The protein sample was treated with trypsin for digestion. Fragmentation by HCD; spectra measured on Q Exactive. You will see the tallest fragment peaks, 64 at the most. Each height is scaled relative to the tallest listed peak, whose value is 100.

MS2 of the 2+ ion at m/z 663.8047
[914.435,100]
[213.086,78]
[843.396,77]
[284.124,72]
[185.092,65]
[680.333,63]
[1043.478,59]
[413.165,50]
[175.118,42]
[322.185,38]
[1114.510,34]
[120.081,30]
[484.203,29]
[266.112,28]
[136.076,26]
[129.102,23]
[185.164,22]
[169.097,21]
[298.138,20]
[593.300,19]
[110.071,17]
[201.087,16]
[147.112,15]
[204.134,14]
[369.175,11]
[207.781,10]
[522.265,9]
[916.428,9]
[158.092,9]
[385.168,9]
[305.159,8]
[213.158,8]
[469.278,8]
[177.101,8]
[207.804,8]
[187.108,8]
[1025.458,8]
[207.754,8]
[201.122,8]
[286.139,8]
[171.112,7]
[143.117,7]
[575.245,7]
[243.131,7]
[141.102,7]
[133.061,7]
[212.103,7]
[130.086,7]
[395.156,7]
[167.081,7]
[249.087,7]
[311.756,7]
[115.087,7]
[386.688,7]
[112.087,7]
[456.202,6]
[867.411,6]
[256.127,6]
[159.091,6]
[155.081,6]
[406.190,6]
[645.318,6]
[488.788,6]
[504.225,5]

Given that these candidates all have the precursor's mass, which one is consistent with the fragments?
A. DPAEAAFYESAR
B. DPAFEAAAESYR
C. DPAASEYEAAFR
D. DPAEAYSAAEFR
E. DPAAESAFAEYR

Candidate D. For the b and y ions, the match counts are 10 for A, 5 for B, 7 for C, 13 for D and 7 for E.

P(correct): 0.99
Labelled peaks:
immonium R-NH3	112.087
immonium F	120.081
immonium Y	136.076
int. PA-CO	141.102
y1-NH3	158.092
int. PA	169.097
y1	175.118
a2	185.092
int. AE	201.087
b2	213.086
a3	256.127
b3-H2O	266.112
b3	284.124
int. PAE	298.138
y2-NH3	305.159
y2	322.185
int. PAEA	369.175
a4	385.168
b4-H2O	395.156
b4	413.165
b5	484.203
y4	522.265
y5	593.300
y6	680.333
y7	843.396
y8	914.435
y9-H2O	1025.458
y9	1043.478
y10	1114.510